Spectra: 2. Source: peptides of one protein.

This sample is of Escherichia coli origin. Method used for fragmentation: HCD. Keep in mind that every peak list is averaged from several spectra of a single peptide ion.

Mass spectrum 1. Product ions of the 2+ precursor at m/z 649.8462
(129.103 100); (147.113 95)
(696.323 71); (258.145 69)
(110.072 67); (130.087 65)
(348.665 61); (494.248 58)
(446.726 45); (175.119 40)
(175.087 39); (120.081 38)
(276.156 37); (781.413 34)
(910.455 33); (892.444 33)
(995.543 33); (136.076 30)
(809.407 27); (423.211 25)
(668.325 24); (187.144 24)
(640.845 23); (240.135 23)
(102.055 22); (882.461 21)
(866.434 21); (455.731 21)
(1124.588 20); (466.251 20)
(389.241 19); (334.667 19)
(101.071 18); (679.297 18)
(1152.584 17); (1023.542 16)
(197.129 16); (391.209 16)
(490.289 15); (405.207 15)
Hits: {"RHEAW[+15.9949]ITLEK": "99%"}
Fragment assignments:
102.055  Imm-E
110.072  Imm-H
129.103  y1-H2O
130.087  y1-NH3
147.113  y1
258.145  y2-H2O
276.156  y2
348.665  b5²⁺
389.241  y3
405.207  b6²⁺
423.211  b3
446.726  b7-H2O²⁺
455.731  b7²⁺
466.251  a4
490.289  y4
494.248  b4
640.845  precursor-H2O²⁺
668.325  a5
679.297  b5-NH3
696.323  b5
781.413  a6
809.407  b6
882.461  a7
892.444  b7-H2O
910.455  b7
995.543  a8
1023.542  b8
1124.588  a9
1152.584  b9

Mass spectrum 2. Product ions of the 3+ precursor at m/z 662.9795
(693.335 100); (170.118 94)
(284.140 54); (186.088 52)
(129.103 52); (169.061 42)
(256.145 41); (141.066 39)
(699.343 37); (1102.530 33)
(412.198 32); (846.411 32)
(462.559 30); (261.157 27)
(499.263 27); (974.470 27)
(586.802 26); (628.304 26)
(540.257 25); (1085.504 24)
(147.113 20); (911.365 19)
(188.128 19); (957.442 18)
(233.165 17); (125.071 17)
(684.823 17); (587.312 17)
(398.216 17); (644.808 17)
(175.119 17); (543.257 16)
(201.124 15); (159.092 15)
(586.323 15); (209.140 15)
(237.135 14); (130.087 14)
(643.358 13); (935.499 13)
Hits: {"QC[+57.0215]KANPWQQFAETHNK": "99%"}
Fragment assignments:
129.103  y1-H2O
130.087  y1-NH3
147.113  y1
159.092  Imm-W
186.088  AN internal
256.145  PW-CO internal
261.157  y2
284.140  PW internal
398.216  y3
412.198  PWQ internal
499.263  y4
540.257  PWQQ internal
543.257  y9-NH3²⁺
628.304  y5
684.823  y11-NH3²⁺
693.335  y11²⁺
846.411  y7
957.442  y8-NH3
974.470  y8
1085.504  y9-NH3
1102.530  y9

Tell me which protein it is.
Small ribosomal subunit protein bS1 (rpsA, P0AG67).

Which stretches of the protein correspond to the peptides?
RHEAWITLEK (91-100), QCKANPWQQFAETHNK (348-363).

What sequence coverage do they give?
5% coverage, from 26 of 557 residues.